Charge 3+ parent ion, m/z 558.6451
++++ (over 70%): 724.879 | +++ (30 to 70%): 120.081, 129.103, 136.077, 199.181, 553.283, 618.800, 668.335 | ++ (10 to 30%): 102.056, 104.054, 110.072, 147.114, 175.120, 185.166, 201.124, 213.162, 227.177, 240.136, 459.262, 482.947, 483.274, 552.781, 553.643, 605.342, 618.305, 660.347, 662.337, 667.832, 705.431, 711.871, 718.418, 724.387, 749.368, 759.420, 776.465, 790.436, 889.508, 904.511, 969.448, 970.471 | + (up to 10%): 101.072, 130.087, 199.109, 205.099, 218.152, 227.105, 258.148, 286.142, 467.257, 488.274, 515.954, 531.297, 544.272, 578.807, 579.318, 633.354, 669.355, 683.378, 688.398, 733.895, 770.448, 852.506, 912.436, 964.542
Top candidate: LILVMPETMSVERR
Chance of being right: 90%
Elemental formula: C72H128N20O21S2 | Precursor mass error: +7.8 ppm | Matched intensity: 18% | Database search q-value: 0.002 | Protein: Cysteine synthase (DEACI_2343, A0A8S0XBV4) | Residues: 93-106 | Taxon: Acididesulfobacillus acetoxydans | Observed mass: 1672.913 Da
Fragment matches:
199.181: a2+
104.054: imm M
552.781: y9++
227.177: b2+
724.387: y12++
618.305: y10++
175.120: y1+
667.832: y11++
102.056: imm E
544.272: y9-NH3++

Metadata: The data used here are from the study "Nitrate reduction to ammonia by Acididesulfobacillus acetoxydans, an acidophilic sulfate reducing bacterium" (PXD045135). The specimen is from Acididesulfobacillus acetoxydans. Experimental condition: strain: DSM 29876; material: cells; medium: anoxic basal medium with glycerol and yeast extract; time: mid-exponential phase; treatment: nitrate as electron acceptor (20 mM nitrate). Proteins were proteolysed with trypsin. Mass spectrometer: Orbitrap Exploris 480. Fragmentation method: HCD.